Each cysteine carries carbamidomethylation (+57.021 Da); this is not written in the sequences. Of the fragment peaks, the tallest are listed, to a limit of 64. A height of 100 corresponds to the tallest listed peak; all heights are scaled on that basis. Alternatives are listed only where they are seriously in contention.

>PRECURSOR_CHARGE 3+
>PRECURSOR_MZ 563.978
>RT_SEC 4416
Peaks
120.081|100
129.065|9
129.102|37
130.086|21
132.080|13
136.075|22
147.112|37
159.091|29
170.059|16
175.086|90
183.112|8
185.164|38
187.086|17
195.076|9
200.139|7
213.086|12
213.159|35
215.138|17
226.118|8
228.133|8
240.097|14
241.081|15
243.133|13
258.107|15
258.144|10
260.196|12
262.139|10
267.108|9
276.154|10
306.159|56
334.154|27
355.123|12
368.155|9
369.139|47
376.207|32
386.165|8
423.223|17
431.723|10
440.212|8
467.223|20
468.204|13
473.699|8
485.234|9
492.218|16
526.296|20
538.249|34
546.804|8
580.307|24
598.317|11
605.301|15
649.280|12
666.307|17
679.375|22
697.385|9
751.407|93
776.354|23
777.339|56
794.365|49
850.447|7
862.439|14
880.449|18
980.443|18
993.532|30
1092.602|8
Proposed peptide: QEQVLVLEPQHELK
Probability correct: 99%
Other possibilities: none
Theoretical neutral mass: 1688.9097 Da
Cleavages seen: 10 of 13
Protein match: VAMP associated protein B and C (VAPB, A0A671VWK3)
Location: 4-17
Observed mass: 1688.912 Da
Residues the ladder does not order: Q1-E2, P9-Q10, H11-E12
Marked peaks:
y1-H2O 129.102
y1-NH3 130.086
y1 147.112
b2-H2O 240.097
b2-NH3 241.081
b2 258.107
y2 260.196
b3-H2O 368.155
b3-NH3 369.139
y6^2 376.207
b3 386.165
y7-H2O^2 431.723
b4-H2O 467.223
b4-NH3 468.204
b4 485.234
int(EPQH) 492.218
y4 526.296
y9^2 546.804
b5-H2O 580.307
b5 598.317
int(PQHEL) 605.301
b6-H2O 679.375
b6 697.385
y6 751.407
y7-H2O 862.439
y7 880.449
y8 993.532
y9 1092.602
Probably co-isolated: FWQQDFEK (2+, m/z 564.26): y2 276.154, b2 334.154, y3 423.223, y4 538.249, y5 666.307, y6 794.365, y7 980.443

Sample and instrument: Sample from Sparus aurata. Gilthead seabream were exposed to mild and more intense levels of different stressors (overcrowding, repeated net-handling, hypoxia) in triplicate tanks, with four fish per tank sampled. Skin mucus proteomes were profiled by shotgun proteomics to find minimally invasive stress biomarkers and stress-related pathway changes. The sample: material: skin mucus; treatment: hypoxia. Digested with trypsin. Analysis was carried out on Q Exactive.